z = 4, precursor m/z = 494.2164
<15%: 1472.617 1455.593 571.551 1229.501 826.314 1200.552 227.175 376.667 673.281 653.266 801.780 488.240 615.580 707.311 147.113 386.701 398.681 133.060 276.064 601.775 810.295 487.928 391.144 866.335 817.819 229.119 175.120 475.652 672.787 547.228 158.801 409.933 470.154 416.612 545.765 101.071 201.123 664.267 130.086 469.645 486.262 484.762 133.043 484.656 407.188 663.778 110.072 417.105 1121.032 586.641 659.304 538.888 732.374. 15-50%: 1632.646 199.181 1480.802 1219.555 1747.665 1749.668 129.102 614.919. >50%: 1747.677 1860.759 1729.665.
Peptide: ILDC(+57.02)QNHTC(+57.02)MKEC(+57.02)HK
Conf.: 0.99
Modified residues: carbamidomethylation on C4, carbamidomethylation on C9 and carbamidomethylation on C13
Molecular formula: C78H128N26O26S4
Calculated monoisotopic mass: 1972.8376 Da
Precursor error: -0.6 ppm
Explained intensity: 58%
Source protein: NF-X1-type zinc finger protein NFXL1 (NFXL1, Q6ZNB6)
Residues: 667-681
Observed mass: 1972.836 Da
What each peak is:
- 1747.677: y13
- 1860.759: y14
- 1729.665: y13-H2O
- 1632.646: y12
- 199.181: a2
- 129.102: y1-H2O
- 1472.617: y11
- 1455.593: y11-NH3
- 227.175: b2
- 147.113: y1
- 276.064: int(DC(+57.02))
- 229.119: int(LD)
- 672.787: y10 2+
- 547.228: y8 2+
- 101.071: imm(Q)
- 201.123: int(LD-CO)
- 664.267: y10-NH3 2+
- 130.086: y1-NH3
- 133.043: imm(C(cam))
- 663.778: y10-H2O 2+
- 110.072: imm(H)

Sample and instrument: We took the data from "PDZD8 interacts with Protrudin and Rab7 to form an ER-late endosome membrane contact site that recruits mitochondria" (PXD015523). This one is from Homo sapiens. Recorded for this sample: strain: HCT116; material: cells; treatment: DSP crosslinking; extract: immunoprecipitation, on-bead tryptic digest. The digesting enzyme was trypsin. Spectra from Q Exactive Plus. Multiply charged fragments may be listed at their singly charged m/z, since the data were charge-deconvoluted.